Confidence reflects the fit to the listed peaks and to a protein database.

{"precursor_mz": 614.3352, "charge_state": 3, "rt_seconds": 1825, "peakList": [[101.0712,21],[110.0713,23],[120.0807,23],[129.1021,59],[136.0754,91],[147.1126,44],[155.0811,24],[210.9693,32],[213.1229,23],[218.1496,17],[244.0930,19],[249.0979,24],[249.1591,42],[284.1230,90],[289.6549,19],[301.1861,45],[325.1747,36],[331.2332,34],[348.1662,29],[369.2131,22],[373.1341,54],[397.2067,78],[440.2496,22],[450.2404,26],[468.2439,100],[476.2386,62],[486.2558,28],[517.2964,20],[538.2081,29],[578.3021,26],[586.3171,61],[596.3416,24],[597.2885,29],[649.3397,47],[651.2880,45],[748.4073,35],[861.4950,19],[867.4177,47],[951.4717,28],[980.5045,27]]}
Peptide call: HAIQQAVLLGYNEEKK [0.90]
Mods: none
Share of listed intensity explained: 38%
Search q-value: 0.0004
Protein match: Uncharacterized protein LOC116290938 (LOC116290938, A0A6P8HMQ5)
Protein positions: 74-89
Termini: one end was not made by the enzyme
Order taken from the database: H1-Q4, G10-K15
Identified fragments:
| m/z | ion |
|---|---|
| 101.0712 | immonium Q |
| 110.0713 | immonium H |
| 129.1021 | y_1-18 |
| 136.0754 | immonium Y |
| 147.1126 | y_1 |
| 289.6549 | b_5^2 |
| 325.1747 | b_6^2 |
| 373.1341 | int. NEE |
| 450.2404 | b_4 |
| 578.3021 | b_5 |
| 649.3397 | b_6 |
| 748.4073 | b_7 |
| 861.4950 | b_8 |
| 867.4177 | y_7 |
| 980.5045 | y_8 |

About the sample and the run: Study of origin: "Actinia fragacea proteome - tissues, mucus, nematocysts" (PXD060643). The specimen is from Actinia fragacea. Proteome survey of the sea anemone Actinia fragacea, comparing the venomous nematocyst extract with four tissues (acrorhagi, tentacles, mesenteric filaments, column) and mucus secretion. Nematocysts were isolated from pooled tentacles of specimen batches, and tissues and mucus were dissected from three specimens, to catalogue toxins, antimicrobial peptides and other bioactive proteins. Sample conditions: extract: SDT buffer protein extract, trypsin digest. Protease for the digest: trypsin. Instrument used: Q Exactive HF. Fragmentation used: HCD.